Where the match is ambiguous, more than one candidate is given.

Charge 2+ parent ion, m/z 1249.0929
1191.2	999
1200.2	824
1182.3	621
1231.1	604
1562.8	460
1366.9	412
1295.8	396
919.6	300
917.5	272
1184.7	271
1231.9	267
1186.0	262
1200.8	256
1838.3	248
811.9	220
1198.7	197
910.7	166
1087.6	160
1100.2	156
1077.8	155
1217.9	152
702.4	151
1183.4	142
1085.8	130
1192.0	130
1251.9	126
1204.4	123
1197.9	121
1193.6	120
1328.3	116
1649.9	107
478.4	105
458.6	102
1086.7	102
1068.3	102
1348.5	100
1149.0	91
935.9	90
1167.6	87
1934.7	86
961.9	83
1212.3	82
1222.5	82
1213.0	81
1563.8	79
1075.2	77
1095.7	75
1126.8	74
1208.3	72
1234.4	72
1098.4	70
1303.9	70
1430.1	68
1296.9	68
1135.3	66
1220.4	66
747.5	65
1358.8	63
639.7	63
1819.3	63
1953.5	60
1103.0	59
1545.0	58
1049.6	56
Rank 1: (ac)-ADQTSDSTSPVAPLSVSS(ph)PTATKK (confidence 0.45) or (ac)-ADQTSDSTSPVAPLSVS(ph)SPTATKK (confidence 0.25) or (ac)-ADQTSDSTSPVAPLS(ph)VSSPTATKK (confidence 0.15) or (ac)-ADQTSDSTSPVAPLSVSSPT(ph)ATKK (confidence 0.05)
Too few site-determining ions to place the modification firmly.
Measured neutral mass: 2496.171 Da
Labelled peaks (first sequence):
| m/z | ion |
|---|---|
| 1085.8 | y10 |
| 1198.7 | y11 |
| 1295.8 | y12 |
| 1366.9 | y13 |
| 1562.8 | y15 |
| 1649.9 | y16 |
| 919.6 | y18++ |
| 1135.3 | y22++ |
| 747.5 | b7 |
| 1197.9 | y12-H3PO4 |
| 1545.0 | y15-H2O |
| 910.7 | y18-H2O++ |
| 917.5 | b9-H2O |
| 1184.7 | b12-H2O |
| 1200.2 | parent-H3PO4++ |
| 1086.7 | y10 iso1 |
| 1296.9 | y12 iso1 |
| 1563.8 | y15 iso1 |

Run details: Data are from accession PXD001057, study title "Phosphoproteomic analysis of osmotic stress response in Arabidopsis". The sample is from Arabidopsis thaliana. The sample: strain: Columbia-0; genotype: wild type; time: 10 d growth, 5 min treatment; medium: modified Murashige and Skoog liquid medium with 1% sucrose; extract: soluble fraction, phosphopeptides enriched by TiO2; fraction: SCX fraction 4. Measurements were performed with LTQ Orbitrap as the instrument. Fragment masses are of low resolution, good to about 0.5 m/z.